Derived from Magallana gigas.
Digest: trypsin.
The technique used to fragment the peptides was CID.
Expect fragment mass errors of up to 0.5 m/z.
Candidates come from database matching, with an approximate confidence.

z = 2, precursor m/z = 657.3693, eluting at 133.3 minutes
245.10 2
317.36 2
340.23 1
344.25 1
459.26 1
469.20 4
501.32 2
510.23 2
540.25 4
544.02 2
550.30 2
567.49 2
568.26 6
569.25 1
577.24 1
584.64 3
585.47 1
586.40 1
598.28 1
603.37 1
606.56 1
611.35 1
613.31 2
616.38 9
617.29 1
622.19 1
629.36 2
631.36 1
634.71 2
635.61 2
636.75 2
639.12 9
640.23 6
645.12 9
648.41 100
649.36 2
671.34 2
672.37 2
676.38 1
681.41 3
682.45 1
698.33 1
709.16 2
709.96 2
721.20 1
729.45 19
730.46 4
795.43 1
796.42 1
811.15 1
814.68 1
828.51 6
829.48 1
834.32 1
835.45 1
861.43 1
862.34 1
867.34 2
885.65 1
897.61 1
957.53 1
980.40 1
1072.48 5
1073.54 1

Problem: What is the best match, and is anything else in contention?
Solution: QLDEVIDALGLK
Confidence: 99%
Also possible: none

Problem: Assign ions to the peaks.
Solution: 317.36 y3; 469.20 b4-NH3; 501.32 y5; 568.26 b5-NH3; 569.25 b5-NH3 M+1; 616.38 y6; 617.29 y6 M+1; 648.41 parent-H2O 2+; 681.41 b6-NH3; 682.45 b6-NH3 M+1; 729.45 y7; 730.46 y7 M+1; 828.51 y8; 829.48 y8 M+1; 1072.48 y10; 1073.54 y10 M+1

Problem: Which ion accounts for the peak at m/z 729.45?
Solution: What appears at m/z 729.45 is y7, namely the last 7 residues (IDALGLK), charge 1+.

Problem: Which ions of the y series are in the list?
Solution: y3, y5, y6, y7, y8 and y10.

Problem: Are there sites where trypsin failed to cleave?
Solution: It has none.

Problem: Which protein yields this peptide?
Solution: ABC transporter G family member 22 (CGI_10027693, K1RBZ3), residues 130 to 141.